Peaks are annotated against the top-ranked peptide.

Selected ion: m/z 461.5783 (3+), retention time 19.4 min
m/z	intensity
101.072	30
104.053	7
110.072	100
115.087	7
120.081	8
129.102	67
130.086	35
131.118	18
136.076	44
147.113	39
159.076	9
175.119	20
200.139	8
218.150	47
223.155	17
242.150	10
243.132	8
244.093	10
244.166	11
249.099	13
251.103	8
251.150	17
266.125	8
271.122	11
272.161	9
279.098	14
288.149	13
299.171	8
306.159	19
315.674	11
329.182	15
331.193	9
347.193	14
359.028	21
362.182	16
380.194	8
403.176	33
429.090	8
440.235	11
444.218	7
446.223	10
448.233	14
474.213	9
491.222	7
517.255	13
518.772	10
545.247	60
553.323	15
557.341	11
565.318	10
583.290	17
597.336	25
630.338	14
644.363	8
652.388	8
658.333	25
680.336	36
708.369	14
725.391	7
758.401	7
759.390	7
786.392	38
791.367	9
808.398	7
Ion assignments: y1 147.113, y2 218.150, y3 347.193, y5 597.336, y5++ 299.171, y6 725.391, b2 288.149, b3 403.176, b4 474.213, b5 545.247, b6 658.333, b7 786.392, b9++ 518.772, b10++ 583.290, y1-H2O 129.102, y1-NH3 130.086, y2-H2O 200.139, y3-H2O 329.182, y6-NH3 708.369, b2-NH3 271.122, a5 517.255, a6 630.338, a7 758.401, int HI-CO 223.155, int IQ 242.150, int IE 243.132, int HI 251.150, int QH 266.125, int HIE-H2O 362.182, int HIE 380.194, Imm-Q 101.072, Imm-M 104.053, Imm-H 110.072
First choice: MRN[Deamidated]AAIQHIEAK (confident)
Modified residues: deamidation on N3; Theoretical neutral mass: 1381.7136 Da; Precursor error: -0.4 ppm; Explained intensity: 65%; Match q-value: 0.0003; From protein: Large ribosomal subunit protein bL19 (rplS, Q1D6I1); Position in protein: 1-12

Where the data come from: This one is from Myxococcus xanthus DK 1622. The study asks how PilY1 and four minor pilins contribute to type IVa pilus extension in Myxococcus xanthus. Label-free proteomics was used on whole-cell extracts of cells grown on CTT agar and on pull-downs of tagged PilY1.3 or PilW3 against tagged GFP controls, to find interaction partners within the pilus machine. Experimental condition: strain: DK1622 derivative. Proteins were subjected to digestion with trypsin. Note that the instrument was Q Exactive.